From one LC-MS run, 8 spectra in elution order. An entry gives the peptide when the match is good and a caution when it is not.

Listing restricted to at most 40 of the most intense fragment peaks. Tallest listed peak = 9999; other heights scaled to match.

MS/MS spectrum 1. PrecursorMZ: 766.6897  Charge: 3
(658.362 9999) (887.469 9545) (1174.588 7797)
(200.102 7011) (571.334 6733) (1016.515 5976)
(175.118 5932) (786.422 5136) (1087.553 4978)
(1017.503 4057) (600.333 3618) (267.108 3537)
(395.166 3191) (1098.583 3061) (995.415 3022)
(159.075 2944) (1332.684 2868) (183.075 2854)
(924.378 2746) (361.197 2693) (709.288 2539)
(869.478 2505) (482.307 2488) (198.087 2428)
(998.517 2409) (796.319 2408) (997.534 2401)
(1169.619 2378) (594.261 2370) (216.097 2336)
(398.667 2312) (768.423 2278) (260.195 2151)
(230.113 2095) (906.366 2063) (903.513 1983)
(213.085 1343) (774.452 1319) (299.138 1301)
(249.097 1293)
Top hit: EHQAQDSQAQSAETQSPIWR as its M+1 isotope - secure
Assigned peaks: [(175.118, "y1"), (361.197, "y2"), (571.334, "y4"), (658.362, "y5"), (786.422, "y6"), (887.469, "y7"), (1016.515, "y8"), (1087.553, "y9"), (1174.588, "y10"), (267.108, "b2"), (395.166, "b3"), (198.087, "b3++"), (594.261, "b5"), (709.288, "b6"), (796.319, "b7"), (398.667, "b7++"), (924.378, "b8"), (995.415, "b9"), (249.097, "b2-H2O"), (906.366, "b8-H2O"), (159.075, "int(SA)"), (200.102, "int(QA)"), (216.097, "int(SQ)"), (230.113, "int(TQ)")]

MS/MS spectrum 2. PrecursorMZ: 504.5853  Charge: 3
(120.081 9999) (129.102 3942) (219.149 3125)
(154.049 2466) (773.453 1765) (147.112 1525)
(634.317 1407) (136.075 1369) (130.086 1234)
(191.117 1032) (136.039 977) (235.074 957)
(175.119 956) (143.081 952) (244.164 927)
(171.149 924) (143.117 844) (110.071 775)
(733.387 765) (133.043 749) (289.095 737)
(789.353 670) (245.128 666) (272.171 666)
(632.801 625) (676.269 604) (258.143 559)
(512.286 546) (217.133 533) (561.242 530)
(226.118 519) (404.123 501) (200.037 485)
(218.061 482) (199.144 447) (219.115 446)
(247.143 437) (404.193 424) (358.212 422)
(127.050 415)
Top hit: FVC[Carbamidomethyl]GADKVGGPFEK as its M+1 isotope - probable
Taxon: Phaeodactylum tricornutum
Assigned peaks: [(147.112, "y1"), (634.317, "y6"), (733.387, "y7"), (632.801, "y12++"), (247.143, "b2"), (129.102, "y1-H2O"), (130.086, "y1-NH3"), (258.143, "y2-H2O"), (219.149, "a2"), (217.133, "int(PF-CO)"), (245.128, "int(PF)"), (289.095, "int(C[Carbamidomethyl]GA)"), (404.123, "int(C[Carbamidomethyl]GAD)"), (120.081, "immonium F"), (133.043, "immonium C(cam)")]

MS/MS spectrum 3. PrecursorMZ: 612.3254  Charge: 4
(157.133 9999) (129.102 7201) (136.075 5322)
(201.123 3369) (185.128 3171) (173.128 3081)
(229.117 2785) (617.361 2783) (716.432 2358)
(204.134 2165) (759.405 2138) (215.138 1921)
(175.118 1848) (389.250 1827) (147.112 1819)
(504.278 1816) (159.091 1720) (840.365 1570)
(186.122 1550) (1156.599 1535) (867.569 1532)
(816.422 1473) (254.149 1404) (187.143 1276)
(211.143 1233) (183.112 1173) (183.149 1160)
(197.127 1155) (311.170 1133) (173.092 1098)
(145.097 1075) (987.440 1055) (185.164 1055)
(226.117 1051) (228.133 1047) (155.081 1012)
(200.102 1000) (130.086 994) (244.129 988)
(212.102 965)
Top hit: AIATVELTDKFTPD[Carbamidomethyl]KPLEC[Carbamidomethyl]LK - outside chance; or AIATVELTDKFTPDKPLE[Carbamidomethyl]C[Carbamidomethyl]LK - outside chance; or AIATVELTDKFTPDK[Carbamidomethyl]PLEC[Carbamidomethyl]LK - outside chance
These differ only in where the modification sits.
Assigned peaks for the leading candidate: [(147.112, "y1"), (759.405, "y6"), (1156.599, "y9"), (185.128, "b2"), (129.102, "y1-H2O"), (130.086, "y1-NH3"), (157.133, "a2")]

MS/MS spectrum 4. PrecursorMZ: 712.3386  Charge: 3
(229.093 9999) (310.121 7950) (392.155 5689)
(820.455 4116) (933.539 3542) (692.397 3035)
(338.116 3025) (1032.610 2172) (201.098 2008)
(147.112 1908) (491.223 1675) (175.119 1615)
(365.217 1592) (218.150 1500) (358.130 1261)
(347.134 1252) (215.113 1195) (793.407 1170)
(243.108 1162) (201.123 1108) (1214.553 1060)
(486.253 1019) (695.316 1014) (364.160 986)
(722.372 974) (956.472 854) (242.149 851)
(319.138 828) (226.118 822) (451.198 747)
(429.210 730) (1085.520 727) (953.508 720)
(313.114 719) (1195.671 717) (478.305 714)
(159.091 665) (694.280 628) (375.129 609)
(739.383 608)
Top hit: [Carbamyl]-MYIQDKVEEYADEIFAK - probable
Taxon: Phaeodactylum tricornutum
Assigned peaks: [(147.112, "y1"), (218.150, "y2"), (365.217, "y3"), (478.305, "y4"), (722.372, "y6"), (793.407, "y7"), (956.472, "y8"), (1085.520, "y9"), (1214.553, "y10"), (338.116, "b2"), (451.198, "b3"), (694.280, "b5"), (201.123, "y2-NH3"), (310.121, "a2"), (486.253, "int(KVEE)")]

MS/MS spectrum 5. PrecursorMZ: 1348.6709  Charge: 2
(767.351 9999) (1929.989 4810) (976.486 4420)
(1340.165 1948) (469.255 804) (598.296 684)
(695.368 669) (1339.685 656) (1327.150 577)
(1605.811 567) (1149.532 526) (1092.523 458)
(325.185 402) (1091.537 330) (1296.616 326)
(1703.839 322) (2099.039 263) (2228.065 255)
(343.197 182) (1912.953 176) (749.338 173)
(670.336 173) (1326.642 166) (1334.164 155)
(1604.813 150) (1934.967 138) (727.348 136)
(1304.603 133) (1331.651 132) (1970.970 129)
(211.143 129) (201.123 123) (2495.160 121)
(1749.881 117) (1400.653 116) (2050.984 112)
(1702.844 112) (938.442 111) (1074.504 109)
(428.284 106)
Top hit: AAVTLSSDPINPIVFGPGPNEEFFR plus a sodium ion in place of a proton (+21.982 Da), site not determined - uncertain
Assigned peaks: [(469.255, "y3"), (598.296, "y4"), (727.348, "y5"), (938.442, "y7"), (1092.523, "y9"), (1149.532, "y10"), (1296.616, "y11"), (1605.811, "y14"), (1929.989, "y17"), (343.197, "b4"), (767.351, "b8"), (1091.537, "b11"), (1604.813, "b16"), (2099.039, "b21"), (2228.065, "b22"), (1702.844, "y15-NH3"), (1912.953, "y17-NH3"), (325.185, "b4-H2O"), (749.338, "b8-H2O"), (1074.504, "b11-NH3"), (1339.685, "prec-H2O++"), (1340.165, "prec-NH3++"), (201.123, "int(VT)"), (211.143, "int(PI)")]

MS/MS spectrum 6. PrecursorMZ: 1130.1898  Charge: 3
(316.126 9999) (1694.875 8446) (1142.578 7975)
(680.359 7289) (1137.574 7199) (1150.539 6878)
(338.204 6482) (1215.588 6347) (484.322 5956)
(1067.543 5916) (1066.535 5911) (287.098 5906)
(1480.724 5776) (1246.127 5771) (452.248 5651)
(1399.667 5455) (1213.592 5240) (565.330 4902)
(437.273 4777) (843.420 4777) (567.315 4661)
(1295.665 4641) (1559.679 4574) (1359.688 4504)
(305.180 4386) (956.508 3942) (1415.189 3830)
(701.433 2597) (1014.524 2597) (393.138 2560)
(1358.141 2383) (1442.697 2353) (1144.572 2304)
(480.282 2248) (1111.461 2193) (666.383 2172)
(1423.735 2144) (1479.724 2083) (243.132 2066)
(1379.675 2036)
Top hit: DGNFAGLDGLEPTVAWENSQQAGDLDVSYGIK, carrying a sodium ion in place of a proton (+21.982 Da) at an undetermined site - uncertain
Assigned peaks: [(480.282, "y4"), (567.315, "y5"), (666.383, "y6"), (1066.535, "y10"), (1137.574, "y11"), (1480.724, "y14"), (1150.539, "y21++"), (1442.697, "y27++"), (287.098, "b3"), (1067.543, "y10 M+1")]

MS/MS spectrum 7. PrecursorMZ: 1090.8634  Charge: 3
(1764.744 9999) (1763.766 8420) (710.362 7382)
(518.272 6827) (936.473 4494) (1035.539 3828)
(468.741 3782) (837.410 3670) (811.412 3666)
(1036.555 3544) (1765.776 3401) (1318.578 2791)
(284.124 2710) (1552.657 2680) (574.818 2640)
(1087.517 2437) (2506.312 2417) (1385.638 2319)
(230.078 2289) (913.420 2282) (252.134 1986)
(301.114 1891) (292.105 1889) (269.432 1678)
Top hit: VPTNDPVNVVLVSTAPDAYDDFETPFGSFR as its M+1 isotope - uncertain
Assigned peaks: [(710.362, "y6"), (811.412, "y7"), (1087.517, "y9"), (1763.766, "y15"), (837.410, "b8"), (936.473, "b9"), (1035.539, "b10"), (284.124, "int(APD)")]

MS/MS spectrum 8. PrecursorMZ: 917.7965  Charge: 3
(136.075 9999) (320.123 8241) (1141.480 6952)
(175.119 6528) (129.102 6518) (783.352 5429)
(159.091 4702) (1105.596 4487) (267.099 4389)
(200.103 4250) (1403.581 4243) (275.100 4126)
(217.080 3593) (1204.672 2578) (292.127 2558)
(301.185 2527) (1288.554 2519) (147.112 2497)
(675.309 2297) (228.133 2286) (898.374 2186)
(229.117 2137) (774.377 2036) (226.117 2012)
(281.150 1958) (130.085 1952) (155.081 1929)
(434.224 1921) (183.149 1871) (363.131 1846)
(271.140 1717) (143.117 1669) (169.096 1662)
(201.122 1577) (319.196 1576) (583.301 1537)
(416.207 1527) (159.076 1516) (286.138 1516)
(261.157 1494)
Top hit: AQALFDQASEILGYDLLQVC[Carbamidomethyl]VDGPK as its M+1 isotope - probable
Assigned peaks: [(147.112, "y1"), (301.185, "y3"), (416.207, "y4"), (675.309, "y6"), (200.103, "b2"), (271.140, "b3"), (774.377, "b7"), (129.102, "y1-H2O"), (130.085, "y1-NH3"), (136.075, "immonium Y")]

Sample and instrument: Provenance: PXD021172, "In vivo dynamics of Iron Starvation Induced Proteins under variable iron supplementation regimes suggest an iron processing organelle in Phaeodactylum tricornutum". Organism: Phaeodactylum tricornutum. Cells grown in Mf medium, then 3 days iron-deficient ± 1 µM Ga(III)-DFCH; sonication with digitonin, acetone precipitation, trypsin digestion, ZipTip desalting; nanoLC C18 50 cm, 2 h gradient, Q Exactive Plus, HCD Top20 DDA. Experimental condition: material: cells. Protease for the digest: trypsin. These spectra were measured on Q Exactive Plus.